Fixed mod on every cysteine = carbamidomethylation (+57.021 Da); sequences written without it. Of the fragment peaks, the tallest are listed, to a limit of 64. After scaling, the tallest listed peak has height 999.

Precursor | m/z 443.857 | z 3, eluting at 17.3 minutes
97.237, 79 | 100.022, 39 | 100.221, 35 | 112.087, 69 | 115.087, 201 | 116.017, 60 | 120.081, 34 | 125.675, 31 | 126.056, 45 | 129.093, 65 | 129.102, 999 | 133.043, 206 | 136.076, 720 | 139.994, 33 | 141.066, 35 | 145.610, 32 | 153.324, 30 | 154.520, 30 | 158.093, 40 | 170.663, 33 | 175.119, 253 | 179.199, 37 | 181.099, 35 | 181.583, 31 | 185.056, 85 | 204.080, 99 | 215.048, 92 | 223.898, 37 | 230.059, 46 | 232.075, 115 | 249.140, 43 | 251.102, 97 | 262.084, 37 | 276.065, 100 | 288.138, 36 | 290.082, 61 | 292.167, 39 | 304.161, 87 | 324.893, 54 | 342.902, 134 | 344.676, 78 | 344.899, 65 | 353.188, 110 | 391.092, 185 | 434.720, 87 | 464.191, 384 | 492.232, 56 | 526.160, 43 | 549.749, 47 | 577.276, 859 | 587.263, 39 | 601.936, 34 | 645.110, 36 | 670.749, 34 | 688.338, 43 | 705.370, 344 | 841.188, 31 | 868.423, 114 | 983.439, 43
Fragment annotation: [(577.276, "y4"), (136.076, "imm Y"), (464.191, "y3"), (705.370, "y5"), (175.119, "y1"), (133.043, "imm C(cam)"), (391.092, "int CDD"), (232.075, "b2"), (353.188, "y5++"), (276.065, "int CD"), (204.080, "a2"), (434.720, "y6++"), (304.161, "y2"), (344.676, "y5-NH3++"), (112.087, "imm R-NH3"), (290.082, "int CE"), (492.232, "y7++"), (549.749, "y8++"), (688.338, "y5-NH3"), (158.093, "y1-NH3"), (292.167, "int YK"), (262.084, "int CE-CO")]
Proposed peptides:
* ACDDYKLCER | 99%
Mods: only the fixed ones | Elemental formula: C53H84N16O20S2 | Theoretical neutral mass: 1328.5489 Da | Intensity explained: 58% | Cleavages seen: 8 of 9 | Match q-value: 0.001 | Protein: Matrix Gla protein (Mgp, P08494) | Protein positions: 72-81 | Measured neutral mass: 1328.549 Da

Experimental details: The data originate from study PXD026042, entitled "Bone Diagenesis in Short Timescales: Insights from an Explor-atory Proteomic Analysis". Source organism: Rattus rattus. Conditions of this sample: material: limb bone; extract: acid-insoluble guanidine hydrochloride extract. Peptides were generated by digestion with trypsin. Spectra were acquired on Q Exactive HF.